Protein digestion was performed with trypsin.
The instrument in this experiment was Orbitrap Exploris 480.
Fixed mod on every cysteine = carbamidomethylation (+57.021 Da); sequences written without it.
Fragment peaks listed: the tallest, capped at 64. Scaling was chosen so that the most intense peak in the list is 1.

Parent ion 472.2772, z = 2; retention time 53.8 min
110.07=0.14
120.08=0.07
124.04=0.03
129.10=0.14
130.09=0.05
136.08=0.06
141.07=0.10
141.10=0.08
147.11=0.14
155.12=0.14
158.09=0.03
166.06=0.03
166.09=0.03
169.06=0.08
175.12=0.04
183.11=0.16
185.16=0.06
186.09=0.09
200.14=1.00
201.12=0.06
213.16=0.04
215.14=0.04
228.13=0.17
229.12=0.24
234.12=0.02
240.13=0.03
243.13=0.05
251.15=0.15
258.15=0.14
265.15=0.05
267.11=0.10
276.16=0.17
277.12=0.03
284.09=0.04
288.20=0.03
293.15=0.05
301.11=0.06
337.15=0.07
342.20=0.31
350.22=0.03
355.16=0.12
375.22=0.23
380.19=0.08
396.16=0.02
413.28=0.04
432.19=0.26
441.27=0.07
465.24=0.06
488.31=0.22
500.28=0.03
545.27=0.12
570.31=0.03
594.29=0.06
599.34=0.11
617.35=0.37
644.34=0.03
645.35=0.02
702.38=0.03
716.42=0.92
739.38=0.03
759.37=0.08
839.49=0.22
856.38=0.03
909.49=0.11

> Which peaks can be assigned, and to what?
147.11 y1+ +K
276.16 y2+ +E
375.22 y3+ +V
488.31 y4+ +I
617.35 y5+ +E
716.42 y6+ +V
228.13 b2+ +NI
129.10 y1-H2O+
130.09 y1-NH3+
258.15 y2-H2O+
599.34 y5-H2O+
200.14 a2+
185.16 IV-CO internal
201.12 VE-CO internal
213.16 IV internal
215.14 EI-CO internal
229.12 VE internal
243.13 EI internal
342.20 IVE internal
441.27 VEIV internal

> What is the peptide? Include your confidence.
NIVEIVEK [99%]